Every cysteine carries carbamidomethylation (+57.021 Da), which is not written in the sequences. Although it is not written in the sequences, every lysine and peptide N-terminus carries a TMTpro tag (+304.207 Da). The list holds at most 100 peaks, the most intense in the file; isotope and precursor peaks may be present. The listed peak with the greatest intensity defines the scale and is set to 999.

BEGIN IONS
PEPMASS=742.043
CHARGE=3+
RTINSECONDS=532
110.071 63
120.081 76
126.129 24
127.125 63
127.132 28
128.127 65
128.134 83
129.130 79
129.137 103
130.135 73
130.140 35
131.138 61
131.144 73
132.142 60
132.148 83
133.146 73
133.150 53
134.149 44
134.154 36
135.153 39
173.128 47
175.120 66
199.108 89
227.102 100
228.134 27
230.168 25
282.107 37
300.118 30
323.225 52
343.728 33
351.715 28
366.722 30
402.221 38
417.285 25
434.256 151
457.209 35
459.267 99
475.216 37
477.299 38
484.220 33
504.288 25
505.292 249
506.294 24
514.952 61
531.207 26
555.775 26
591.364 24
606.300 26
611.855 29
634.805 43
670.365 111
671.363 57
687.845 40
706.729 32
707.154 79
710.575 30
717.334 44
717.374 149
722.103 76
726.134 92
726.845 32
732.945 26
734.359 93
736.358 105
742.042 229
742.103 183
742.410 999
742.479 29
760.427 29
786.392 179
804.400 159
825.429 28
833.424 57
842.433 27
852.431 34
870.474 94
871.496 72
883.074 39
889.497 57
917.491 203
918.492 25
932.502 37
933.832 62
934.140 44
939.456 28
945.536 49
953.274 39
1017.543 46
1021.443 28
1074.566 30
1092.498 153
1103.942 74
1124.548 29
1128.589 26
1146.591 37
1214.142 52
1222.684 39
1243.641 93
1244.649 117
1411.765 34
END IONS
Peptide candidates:
- EAPDSLPEFTVQM[Oxidation]GNLR, 99%
Modifications: oxidation on M13
Molecular formula: C90[13C]7H155N23[15N]2O32S
Monoisotopic mass: 2223.1166 Da
Explained intensity: 52%
Backbone bonds with an ion: 10 of 16
Protein match: Plexin-B1 (PLXNB1, O43157)
Organism: Homo sapiens
Neutral mass: 2223.107 Da
Marked peaks:
505.29	b2
742.04	prec^3
917.49	b6
786.39	b5-18
804.40	b5
434.26	b1
717.37	b4
1244.65	y11-64 iso1
670.37	y6-64
736.36	prec-17^3
129.14	reporter ion
459.27	y4
870.47	y8-64
1243.64	y11-64
734.36	y6
128.13	reporter ion
132.15	reporter ion
129.13	reporter ion
120.08	imm(F)
130.14	reporter ion
131.14	reporter ion
133.15	reporter ion
175.12	y1
128.13	reporter ion
127.13	reporter ion
131.14	reporter ion
132.14	reporter ion
671.36	y6-64 iso1
833.42	y7
889.50	a6
133.15	reporter ion
1017.54	y9-64
717.33	y6-17
134.15	reporter ion
135.15	reporter ion
477.30	a2
475.22	int(PEFT)
1146.59	y10-64
282.11	int(PDS-18)
134.15	reporter ion
130.14	reporter ion
300.12	int(PDS)
127.13	reporter ion
606.30	y5
918.49	b6 iso1
506.29	b2 iso1
126.13	reporter ion

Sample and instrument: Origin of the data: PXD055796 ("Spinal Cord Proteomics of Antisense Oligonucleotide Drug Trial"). The biological source of the sample is Homo sapiens. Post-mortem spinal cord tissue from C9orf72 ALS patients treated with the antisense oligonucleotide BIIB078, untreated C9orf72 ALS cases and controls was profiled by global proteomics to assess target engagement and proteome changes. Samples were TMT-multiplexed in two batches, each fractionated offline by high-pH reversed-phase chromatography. The sample: run type: fraction series; material: spinal cord tissue; extract: high-pH reversed-phase peptide fraction; fraction: 57. Enzyme used for proteolysis: trypsin. Fragmentation was carried out by HCD, with Orbitrap Astral as the instrument.